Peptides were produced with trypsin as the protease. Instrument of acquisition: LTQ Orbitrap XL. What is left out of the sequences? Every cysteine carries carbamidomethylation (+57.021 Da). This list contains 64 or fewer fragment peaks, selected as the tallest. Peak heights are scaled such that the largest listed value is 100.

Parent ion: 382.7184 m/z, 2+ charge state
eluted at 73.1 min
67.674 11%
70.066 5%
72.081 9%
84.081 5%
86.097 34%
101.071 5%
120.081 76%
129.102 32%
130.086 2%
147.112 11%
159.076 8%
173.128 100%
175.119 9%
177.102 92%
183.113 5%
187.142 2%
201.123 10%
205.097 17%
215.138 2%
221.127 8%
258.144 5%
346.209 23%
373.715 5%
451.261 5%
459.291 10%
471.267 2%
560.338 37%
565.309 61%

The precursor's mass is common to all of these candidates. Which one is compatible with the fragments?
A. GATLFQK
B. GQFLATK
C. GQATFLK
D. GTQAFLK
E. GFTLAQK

E
How many b and y ions match? 1 for A, 1 for B, 1 for C, 2 for D and 5 for E.

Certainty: confident
Ion assignments:
84.081 imm. K-NH3
86.097 imm. L/I
101.071 imm. Q
120.081 imm. F
129.102 y1-H2O+
130.086 y1-NH3+
147.112 y1+
177.102 a2+
187.142 int TL-CO
205.097 b2+
215.138 int TL
258.144 y2-NH3+
346.209 y3+
373.715 precursor-H2O++
459.291 y4+
560.338 y5+